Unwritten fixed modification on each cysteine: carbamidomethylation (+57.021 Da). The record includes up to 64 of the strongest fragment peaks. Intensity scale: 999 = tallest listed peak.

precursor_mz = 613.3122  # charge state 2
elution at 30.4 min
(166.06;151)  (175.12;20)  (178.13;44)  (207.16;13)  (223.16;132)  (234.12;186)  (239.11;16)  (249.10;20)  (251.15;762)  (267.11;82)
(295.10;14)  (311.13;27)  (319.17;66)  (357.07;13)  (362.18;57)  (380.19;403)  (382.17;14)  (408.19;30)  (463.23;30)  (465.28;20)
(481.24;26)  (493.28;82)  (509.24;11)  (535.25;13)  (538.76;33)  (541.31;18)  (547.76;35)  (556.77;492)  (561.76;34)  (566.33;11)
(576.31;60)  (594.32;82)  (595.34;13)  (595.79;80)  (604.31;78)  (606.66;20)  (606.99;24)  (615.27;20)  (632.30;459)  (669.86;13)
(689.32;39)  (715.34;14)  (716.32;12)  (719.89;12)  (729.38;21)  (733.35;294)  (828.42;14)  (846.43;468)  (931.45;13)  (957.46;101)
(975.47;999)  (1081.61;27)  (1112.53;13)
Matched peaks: 175.12: y1 | 223.16: a2 | 239.11: internal HE-CO | 249.10: internal HE-H2O | 251.15: b2 | 267.11: internal HE | 319.17: y3 | 362.18: b3-H2O | 380.19: b3 | 465.28: a4 | 481.24: internal HELT | 493.28: b4 | 535.25: y5 | 547.76: y10-H2O²⁺ | 556.77: y10²⁺ | 566.33: a5 | 576.31: b5-H2O | 594.32: b5 | 604.31: p-H2O²⁺ | 615.27: y6-NH3 | 632.30: y6 | 715.34: y7-H2O | 716.32: y7-NH3 | 733.35: y7 | 828.42: y8-H2O | 846.43: y8 | 957.46: y9-H2O | 975.47: y9 | 1112.53: y10
Best candidate: LHELTPSEGSR 99%
PTMs: none; Chemical formula: C51H84N16O19; Monoisotopic mass: 1224.6099 Da; Precursor mass error: -0.0 ppm; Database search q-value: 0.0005; From protein: Large ribosomal subunit protein uL15 (rplO, Q88XW7); Precursor neutral mass: 1224.610 Da; Stretches of unproven order: S7-E8, G9-S10

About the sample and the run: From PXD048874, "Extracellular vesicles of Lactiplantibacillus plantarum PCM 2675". Experimental condition: organism: Lactiplantibacillus plantarum; strain: PCM 2675; material: extracellular vesicles; medium: MRS agar. Enzyme used for proteolysis: trypsin. Acquisition was done on Q Exactive HF.